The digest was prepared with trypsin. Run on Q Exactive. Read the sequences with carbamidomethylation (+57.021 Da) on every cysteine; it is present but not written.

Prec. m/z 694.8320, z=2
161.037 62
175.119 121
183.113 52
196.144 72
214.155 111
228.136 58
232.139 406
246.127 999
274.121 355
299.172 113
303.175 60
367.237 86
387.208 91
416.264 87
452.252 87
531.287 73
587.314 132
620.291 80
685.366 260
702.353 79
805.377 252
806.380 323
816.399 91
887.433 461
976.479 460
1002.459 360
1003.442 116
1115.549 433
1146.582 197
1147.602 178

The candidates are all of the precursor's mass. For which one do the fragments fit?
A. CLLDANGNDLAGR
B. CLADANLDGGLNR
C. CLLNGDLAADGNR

Candidate A, CLLDANGNDLAGR. Matched b and y ions: 12 for A, 3 for B and 5 for C.

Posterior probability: 99%
Annotation: 175.12 y1, 232.14 y2, 246.13 a2, 274.12 b2, 303.18 y3, 387.21 b3, 416.26 y4, 531.29 y5, 702.35 y7, 816.40 y8, 887.43 y9, 1002.46 y10, 1115.55 y11